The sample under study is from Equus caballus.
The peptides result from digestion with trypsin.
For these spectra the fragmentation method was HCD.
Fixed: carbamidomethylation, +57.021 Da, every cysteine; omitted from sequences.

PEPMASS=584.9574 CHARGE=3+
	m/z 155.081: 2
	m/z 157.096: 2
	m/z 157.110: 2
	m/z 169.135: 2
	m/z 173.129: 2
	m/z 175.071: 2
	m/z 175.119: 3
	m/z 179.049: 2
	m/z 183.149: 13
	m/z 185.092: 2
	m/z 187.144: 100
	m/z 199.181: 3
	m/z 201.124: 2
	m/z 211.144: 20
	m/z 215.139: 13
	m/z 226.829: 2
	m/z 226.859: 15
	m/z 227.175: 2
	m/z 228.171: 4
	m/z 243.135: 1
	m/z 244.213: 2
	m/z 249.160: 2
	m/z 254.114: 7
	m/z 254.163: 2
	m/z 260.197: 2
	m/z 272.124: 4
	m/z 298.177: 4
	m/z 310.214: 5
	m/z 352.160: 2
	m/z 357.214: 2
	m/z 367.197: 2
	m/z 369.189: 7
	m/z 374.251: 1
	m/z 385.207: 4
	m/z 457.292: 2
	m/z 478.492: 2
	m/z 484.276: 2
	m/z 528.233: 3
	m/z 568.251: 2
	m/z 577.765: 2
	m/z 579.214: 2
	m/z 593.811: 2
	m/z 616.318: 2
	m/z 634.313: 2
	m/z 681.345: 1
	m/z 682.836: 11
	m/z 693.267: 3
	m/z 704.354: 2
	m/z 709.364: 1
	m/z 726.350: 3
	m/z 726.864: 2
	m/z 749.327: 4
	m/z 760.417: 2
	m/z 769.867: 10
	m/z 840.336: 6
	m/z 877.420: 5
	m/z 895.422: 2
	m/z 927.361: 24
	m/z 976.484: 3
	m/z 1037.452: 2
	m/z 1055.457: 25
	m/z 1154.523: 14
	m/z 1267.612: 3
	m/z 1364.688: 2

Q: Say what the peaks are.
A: 187.144 = a2, 1055.457 = y8, 927.361 = y7, 211.144 = PL internal, 1154.523 = y9, 215.139 = b2, 183.149 = PL-CO internal, 682.836 = y11++, 769.867 = y13++, 254.114 = SSP-H2O internal, 840.336 = y6, 310.214 = PLV internal, 272.124 = SSP internal, 385.207 = LSSP internal, 228.171 = VK internal, 298.177 = SPL internal, 726.350 = y12++, 1267.612 = y10, 693.267 = y5, 528.233 = y8++, 179.049 = y1, 157.096 = SP-CO internal, 175.071 = SS internal, 201.124 = LS internal, 577.765 = y9++, 634.313 = y10++, 173.129 = LS-CO internal, 185.092 = SP internal, 579.214 = y4, 1037.452 = y8-H2O

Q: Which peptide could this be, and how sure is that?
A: TLSSPLVKSFNREDC
Confidence in the match: firm

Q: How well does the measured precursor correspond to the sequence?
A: From the calculated m/z, 584.9577, an error of -0.5 ppm follows.

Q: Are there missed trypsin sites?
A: 2 found, after K8 and R12.

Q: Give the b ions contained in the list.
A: b2.